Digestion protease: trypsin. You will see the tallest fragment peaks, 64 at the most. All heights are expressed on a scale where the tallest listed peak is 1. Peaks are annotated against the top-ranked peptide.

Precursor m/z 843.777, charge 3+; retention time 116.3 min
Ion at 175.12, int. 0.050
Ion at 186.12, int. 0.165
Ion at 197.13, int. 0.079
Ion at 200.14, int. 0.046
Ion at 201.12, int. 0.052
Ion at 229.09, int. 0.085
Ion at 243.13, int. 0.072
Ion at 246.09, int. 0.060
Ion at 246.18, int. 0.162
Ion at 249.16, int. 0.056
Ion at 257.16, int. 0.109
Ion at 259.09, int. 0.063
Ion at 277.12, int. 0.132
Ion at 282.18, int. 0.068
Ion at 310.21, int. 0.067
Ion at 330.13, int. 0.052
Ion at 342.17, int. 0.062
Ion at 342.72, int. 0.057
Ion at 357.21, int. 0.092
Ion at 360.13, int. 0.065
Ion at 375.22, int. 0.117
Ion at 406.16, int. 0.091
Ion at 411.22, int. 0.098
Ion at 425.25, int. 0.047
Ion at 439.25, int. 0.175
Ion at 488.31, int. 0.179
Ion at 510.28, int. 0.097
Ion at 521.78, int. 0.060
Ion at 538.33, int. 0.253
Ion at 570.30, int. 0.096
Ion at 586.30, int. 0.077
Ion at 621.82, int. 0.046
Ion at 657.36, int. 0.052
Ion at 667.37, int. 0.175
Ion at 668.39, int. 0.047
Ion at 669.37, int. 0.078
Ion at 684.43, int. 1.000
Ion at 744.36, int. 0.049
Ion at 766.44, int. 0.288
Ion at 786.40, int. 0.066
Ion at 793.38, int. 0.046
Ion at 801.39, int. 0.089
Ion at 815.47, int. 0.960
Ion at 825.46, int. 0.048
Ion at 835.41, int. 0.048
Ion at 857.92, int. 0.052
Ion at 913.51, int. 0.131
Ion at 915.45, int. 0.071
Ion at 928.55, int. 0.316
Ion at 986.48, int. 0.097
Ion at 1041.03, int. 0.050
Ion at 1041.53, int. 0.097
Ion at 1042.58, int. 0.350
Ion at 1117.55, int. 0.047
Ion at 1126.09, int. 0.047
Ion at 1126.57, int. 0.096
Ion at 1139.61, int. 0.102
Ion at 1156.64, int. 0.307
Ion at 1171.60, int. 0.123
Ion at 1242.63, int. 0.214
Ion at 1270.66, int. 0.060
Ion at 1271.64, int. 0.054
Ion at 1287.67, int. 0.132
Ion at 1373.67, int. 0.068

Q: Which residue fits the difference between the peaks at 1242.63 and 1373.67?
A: Difference 131.04, in line with methionine (M) (residue mass 131.04).

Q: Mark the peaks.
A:
  684.43 y6
  815.47 y7
  928.55 y8
  1156.64 y10
  766.44 b8
  538.33 b6
  1242.63 b12
  488.31 y4
  439.25 internal-PVLE
  667.37 b7
  186.12 internal-GK
  246.18 y2
  277.12 internal-FE
  1287.67 y11
  913.51 b9
  1171.60 b11
  375.22 y3
  257.16 b3
  1139.61 y10-NH3
  357.21 y3-H2O
  406.16 internal-FEE
  801.39 b15++
  229.09 internal-NN
  197.13 internal-PV
  586.30 b11++
  243.13 internal-IE
  282.18 internal-PAI
  1373.67 b13
  310.21 internal-PVL
  360.13 internal-MNN
  259.09 internal-EE
  521.78 b10++
  1270.66 y11-NH3
  246.09 internal-MN
  342.72 y6++
  857.92 b16++
  744.36 b14++
  425.25 b5
  621.82 b12++

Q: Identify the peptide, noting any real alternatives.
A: AGKPAIEVFEEAMNNIMPVLEVK, 99%

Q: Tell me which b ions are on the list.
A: b3, b5, b6, b7, b8, b9, b10, b11, b12, b13, b14, b15 and b16.

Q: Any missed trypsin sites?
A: None were missed.

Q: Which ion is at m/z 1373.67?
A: The peak at m/z 1373.67 is the ion b13, which here means the first 13 residues (AGKPAIEVFEEAM), charge 1+.

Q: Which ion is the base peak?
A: m/z 684.43 represents y6, namely the last 6 residues (PVLEVK), charge 1+.